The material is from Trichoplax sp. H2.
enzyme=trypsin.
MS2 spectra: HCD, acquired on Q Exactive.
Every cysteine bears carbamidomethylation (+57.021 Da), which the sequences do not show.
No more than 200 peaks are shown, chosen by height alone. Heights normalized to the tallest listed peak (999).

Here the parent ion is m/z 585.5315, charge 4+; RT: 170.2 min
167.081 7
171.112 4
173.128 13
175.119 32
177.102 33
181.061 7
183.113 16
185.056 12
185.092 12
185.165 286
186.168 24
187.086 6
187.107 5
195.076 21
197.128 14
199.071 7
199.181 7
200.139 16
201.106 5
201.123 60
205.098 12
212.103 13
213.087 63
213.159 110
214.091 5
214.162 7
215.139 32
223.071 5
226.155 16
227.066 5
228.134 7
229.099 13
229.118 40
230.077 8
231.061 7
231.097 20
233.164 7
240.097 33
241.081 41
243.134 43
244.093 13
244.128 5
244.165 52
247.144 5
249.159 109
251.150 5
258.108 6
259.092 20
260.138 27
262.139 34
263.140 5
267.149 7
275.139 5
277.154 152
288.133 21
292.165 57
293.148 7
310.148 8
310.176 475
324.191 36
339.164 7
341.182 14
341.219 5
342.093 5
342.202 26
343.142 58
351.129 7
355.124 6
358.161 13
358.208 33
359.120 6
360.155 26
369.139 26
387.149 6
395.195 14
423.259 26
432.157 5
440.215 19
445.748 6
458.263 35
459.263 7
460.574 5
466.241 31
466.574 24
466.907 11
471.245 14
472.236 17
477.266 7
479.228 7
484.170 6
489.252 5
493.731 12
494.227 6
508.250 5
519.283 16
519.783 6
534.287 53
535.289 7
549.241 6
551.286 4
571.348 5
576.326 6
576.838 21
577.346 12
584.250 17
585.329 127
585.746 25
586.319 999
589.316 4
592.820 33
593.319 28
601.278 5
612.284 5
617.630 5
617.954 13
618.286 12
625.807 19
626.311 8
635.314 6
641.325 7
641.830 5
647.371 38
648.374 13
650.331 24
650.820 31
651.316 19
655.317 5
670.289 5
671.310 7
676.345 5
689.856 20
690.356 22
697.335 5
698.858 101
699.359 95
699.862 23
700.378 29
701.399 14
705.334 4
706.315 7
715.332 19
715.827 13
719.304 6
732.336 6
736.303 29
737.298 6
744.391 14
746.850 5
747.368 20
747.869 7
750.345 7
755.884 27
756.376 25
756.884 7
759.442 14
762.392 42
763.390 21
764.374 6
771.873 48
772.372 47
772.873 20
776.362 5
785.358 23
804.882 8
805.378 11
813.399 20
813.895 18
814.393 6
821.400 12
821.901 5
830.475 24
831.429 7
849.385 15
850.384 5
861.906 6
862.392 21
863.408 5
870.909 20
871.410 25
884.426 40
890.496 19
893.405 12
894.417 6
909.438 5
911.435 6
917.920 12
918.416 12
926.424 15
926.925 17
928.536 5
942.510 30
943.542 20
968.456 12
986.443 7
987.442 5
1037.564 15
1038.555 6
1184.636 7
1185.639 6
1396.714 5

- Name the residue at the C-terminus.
  Lysine, written K.

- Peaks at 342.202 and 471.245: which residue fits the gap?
  The separation is 129.043, consistent with glutamate (E) at residue mass 129.043.

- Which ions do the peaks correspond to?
  185.165: a2, 186.168: a2 M+1, 187.107: y3-NH3++, 213.159: b2, 214.162: b2 M+1, 244.128: y2-H2O, 262.139: y2, 263.140: y2 M+1, 324.191: y6++, 342.202: b3, 359.120: int(QDD), 360.155: int(PDF), 369.139: int(EEQ-H2O), 387.149: int(EEQ), 445.748: y8++, 466.241: y12+++, 466.574: y12+++ M+1, 466.907: y12+++ M+2, 471.245: b4, 477.266: y4, 519.283: y9++, 519.783: y9++ M+1, 534.287: y5, 535.289: y5 M+1, 592.820: y10++, 593.319: y10++ M+1, 635.314: int(PDFFK), 641.325: y11-H2O++, 641.830: y11-H2O++ M+1, 647.371: y6, 648.374: y6 M+1, 650.331: y11++, 689.856: y12-H2O++, 690.356: y12-NH3++, 698.858: y12++, 699.359: y12++ M+1, 699.862: y12++ M+2, 744.391: y7-H2O, 747.368: y13-NH3++, 747.869: y13-NH3++ M+1, 750.345: int(PDFFKD), 755.884: y13++, 762.392: y7, 763.390: y7 M+1, 804.882: y14-NH3++, 805.378: y14-NH3++ M+1, 813.399: y14++, 813.895: y14++ M+1, 814.393: y14++ M+2, 861.906: y15-H2O++, 862.392: y15-NH3++, 870.909: y15++, 871.410: y15++ M+1, 890.496: y8, 926.424: y16-NH3++, 926.925: y16-NH3++ M+1, 1037.564: y9, 1184.636: y10, 1185.639: y10 M+1, 1396.714: y12

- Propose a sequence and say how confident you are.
  VIEEQDDNPDFFKDLGSKDK (confident)